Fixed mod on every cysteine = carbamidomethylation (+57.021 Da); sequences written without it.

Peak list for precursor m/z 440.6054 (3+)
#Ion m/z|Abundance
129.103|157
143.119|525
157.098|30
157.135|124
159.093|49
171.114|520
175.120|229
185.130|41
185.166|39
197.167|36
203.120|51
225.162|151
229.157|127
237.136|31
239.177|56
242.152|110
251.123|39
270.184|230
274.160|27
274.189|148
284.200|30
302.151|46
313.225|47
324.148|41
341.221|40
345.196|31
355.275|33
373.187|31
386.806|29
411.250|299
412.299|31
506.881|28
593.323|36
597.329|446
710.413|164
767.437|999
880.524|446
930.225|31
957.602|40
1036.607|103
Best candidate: VALGVLGLWHVR
Est. probability: 99%
PTMs: none | Protein match: Activin receptor type-1-like (ACVRL1, P37023) | Precursor neutral mass: 1318.794 Da | Stretches of unproven order: V1-A2
What each peak is:
175.120: y1
274.189: y2
411.250: y3
597.329: y4
710.413: y5
767.437: y6
880.524: y7
1036.607: y9
171.114: b2
284.200: b3
341.221: b4
143.119: a2
313.225: a4
129.103: int(GV-CO)
157.098: int(GV)
157.135: int(AL-CO)
185.130: int(AL)
237.136: int(HV)
242.152: int(ALG)
270.184: int(LGV)
324.148: int(WH)
159.093: imm(W)

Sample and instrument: The sample analysed here came from Homo sapiens. Fragmentation method: HCD.